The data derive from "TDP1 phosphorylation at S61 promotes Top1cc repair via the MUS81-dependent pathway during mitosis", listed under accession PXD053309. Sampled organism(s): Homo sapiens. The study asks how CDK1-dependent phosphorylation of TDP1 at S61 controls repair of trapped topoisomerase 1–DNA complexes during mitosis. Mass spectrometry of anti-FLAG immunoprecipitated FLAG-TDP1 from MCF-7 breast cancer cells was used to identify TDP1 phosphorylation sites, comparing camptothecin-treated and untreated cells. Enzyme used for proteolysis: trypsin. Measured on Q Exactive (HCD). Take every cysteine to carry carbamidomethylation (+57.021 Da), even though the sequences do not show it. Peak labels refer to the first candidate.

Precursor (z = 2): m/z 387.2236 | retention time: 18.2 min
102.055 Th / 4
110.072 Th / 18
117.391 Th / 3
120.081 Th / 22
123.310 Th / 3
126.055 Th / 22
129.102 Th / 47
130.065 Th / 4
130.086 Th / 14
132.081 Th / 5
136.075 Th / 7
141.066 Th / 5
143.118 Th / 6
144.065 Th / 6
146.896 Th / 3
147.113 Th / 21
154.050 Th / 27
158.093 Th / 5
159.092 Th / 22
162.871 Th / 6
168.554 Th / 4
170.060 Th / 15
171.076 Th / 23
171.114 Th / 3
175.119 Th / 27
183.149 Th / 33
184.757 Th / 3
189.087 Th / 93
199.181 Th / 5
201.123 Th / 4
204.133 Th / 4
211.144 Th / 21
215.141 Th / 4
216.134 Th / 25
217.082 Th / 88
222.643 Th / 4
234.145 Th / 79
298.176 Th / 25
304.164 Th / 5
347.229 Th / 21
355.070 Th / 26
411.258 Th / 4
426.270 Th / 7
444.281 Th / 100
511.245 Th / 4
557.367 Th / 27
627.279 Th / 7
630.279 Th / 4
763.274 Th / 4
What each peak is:
y1 +K 147.113
y2 +S 234.145
y3 +I 347.229
y4 +P 444.281
y4²⁺ 222.643
y5 +L 557.367
b2 +SE 217.082
y1-H2O 129.102
y1-NH3 130.086
y2-H2O 216.134
y4-H2O 426.270
a2 189.087
int. LP-CO 183.149
int. IS 201.123
int. LP 211.144
int. PIS 298.176
int. LPIS 411.258
E immonium 102.055
Leading candidate: SELPISK (low, 40%); or SELIPSK (very low, 15%); or SEILPSK (very low, 15%)